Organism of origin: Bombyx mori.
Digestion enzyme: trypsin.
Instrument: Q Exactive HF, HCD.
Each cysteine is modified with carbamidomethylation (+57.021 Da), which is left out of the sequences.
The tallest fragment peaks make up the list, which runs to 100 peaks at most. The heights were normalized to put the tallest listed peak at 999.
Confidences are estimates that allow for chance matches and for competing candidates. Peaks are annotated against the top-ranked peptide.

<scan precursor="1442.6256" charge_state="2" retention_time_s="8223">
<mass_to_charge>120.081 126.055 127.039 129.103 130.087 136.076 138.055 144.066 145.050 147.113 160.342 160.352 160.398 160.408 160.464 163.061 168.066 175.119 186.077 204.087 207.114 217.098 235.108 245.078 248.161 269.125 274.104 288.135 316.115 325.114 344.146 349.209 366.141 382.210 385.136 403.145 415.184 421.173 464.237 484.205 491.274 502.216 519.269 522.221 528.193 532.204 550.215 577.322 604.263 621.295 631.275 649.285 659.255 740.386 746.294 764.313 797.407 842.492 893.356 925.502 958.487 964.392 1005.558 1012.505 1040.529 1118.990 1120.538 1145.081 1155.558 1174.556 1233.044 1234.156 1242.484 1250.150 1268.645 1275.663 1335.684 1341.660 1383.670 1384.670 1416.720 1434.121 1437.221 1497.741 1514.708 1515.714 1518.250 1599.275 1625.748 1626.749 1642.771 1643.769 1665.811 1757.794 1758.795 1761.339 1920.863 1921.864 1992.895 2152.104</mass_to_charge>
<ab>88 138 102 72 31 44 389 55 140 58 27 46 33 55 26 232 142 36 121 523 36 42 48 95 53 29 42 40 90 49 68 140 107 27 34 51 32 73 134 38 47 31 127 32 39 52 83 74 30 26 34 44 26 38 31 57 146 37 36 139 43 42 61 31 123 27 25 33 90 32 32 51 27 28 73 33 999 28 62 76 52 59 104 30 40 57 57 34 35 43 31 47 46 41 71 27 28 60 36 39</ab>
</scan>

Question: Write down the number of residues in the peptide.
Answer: 25 amino acid residues.

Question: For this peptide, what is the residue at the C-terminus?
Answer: Residue: lysine (K).

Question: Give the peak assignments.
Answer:
- 797.41: y7
- 349.21: y3
- 925.50: y8
- 464.24: y4
- 1040.53: y9
- 1155.56: y10
- 316.12: internal-ADE
- 120.08: imm(F)
- 550.22: b5
- 1384.67: y12 13C
- 577.32: y5
- 1268.65: y11
- 421.17: b4
- 129.10: y1-H2O
- 1758.80: y15 13C
- 344.15: internal-DEV
- 1383.67: y12
- 1921.86: y16 13C
- 1434.12: parent-NH3 2+
- 147.11: y1
- 1515.71: y13 13C
- 764.31: b7
- 248.16: y2
- 532.20: b5-H2O
- 403.15: internal-SADE
- 235.11: b2
- 1643.77: y14 13C
- 649.29: b6
- 136.08: imm(Y)
- 1626.75: y14-NH3 13C
- 274.10: internal-SAD
- 217.10: b2-H2O
- 964.39: b9
- 1757.79: y15
- 288.14: b3-H2O
- 1514.71: y13
- 740.39: y6
- 207.11: a2
- 893.36: b8
- 1625.75: y14-NH3
- 631.28: b6-H2O
- 415.18: internal-ADEV
- 522.22: a5
- 746.29: b7-H2O
- 130.09: y1-NH3
- 1642.77: y14
- 1920.86: y16
- 1242.48: b11

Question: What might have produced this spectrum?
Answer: FSADEVDEAYDQMDIDDKGYIDTTK
P(correct): 99%

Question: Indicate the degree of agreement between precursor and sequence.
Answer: Compared with the calculated m/z (1442.6213), the error amounts to +3.0 ppm.

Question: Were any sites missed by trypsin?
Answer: The missed-cleavage count is 1, with no cut after K18.